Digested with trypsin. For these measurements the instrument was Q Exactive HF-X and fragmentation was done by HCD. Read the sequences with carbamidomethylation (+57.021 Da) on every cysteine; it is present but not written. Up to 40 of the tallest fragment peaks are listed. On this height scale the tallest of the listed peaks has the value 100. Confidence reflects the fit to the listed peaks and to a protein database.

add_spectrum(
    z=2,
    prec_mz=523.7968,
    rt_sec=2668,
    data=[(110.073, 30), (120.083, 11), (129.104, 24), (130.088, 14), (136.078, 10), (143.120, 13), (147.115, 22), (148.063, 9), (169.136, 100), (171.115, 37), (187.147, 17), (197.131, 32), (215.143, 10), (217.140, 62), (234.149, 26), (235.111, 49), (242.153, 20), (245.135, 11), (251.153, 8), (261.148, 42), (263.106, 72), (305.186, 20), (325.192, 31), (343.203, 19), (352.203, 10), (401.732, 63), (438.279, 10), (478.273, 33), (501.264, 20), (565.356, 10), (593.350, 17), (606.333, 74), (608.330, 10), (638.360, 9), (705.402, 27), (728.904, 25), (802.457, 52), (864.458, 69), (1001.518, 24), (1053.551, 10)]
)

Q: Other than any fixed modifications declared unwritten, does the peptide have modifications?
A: Nope.

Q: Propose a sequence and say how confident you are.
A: IMPVGAPSFK (99%)

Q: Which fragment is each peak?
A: 120.083: imm. F, 129.104: y1-H2O, 130.088: y1-NH3, 147.115: y1, 217.140: a2, 245.135: b2, 325.192: internal-PVGA, 401.732: y8^2+, 478.273: y4, 606.333: y6, 705.402: y7, 802.457: y8

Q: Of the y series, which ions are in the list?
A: y1, y4, y6, y7 and y8.

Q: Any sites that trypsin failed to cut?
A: No site was missed.

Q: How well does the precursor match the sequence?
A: theoretical_mz=523.7888; error=+15.3 ppm.

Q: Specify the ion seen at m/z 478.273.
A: The peak at m/z 478.273 is the ion y4, which here means the last 4 residues (PSFK), charge 1+.